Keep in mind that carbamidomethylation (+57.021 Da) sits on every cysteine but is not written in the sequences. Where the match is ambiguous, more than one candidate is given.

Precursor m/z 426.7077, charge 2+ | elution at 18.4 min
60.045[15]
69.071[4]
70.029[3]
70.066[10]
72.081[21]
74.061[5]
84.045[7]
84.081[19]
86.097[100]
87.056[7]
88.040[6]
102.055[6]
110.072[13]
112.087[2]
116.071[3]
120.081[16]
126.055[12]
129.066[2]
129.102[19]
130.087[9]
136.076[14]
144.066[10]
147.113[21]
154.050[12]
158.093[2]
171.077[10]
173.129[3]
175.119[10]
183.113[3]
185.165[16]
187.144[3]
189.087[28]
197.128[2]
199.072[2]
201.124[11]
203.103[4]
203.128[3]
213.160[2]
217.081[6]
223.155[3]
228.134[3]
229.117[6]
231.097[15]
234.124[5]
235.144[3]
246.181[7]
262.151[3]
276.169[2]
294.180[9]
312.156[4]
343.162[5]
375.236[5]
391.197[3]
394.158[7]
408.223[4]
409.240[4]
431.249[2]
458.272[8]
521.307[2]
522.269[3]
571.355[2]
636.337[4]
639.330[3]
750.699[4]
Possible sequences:
#1 SEDINFK (90%)
PTMs: none
Molecular formula: C37H57N9O14
Calculated mass: 851.4025 Da
Precursor error: -1.9 ppm
Peptide ends: one end was not made by the enzyme
Order not fixed by the main ion series: S1-E2
Identified fragments:
  60.045 a1
  84.045 Imm-E-H2O
  84.081 Imm-K-NH3
  86.097 Imm-L/I
  87.056 Imm-N
  88.040 Imm-D
  102.055 Imm-E
  120.081 Imm-F
  129.102 y1-H2O
  130.087 y1-NH3
  147.113 y1
  189.087 a2
  199.072 b2-H2O
  217.081 b2
  276.169 y2-H2O
  294.180 y2
  343.162 internal DIN
  391.197 y3-NH3
  408.223 y3
  521.307 y4
  636.337 y5

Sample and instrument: In terms of species, the sample is from Plasmodium falciparum 3D7. Recorded for this sample: genotype: episomal PfRbx1-myc expression; treatment: Myc-Trap immunoprecipitation; extract: anti-Myc immunoprecipitate eluate. Proteins were proteolysed with trypsin. Recorded with HCD fragmentation (instrument: Q Exactive HF).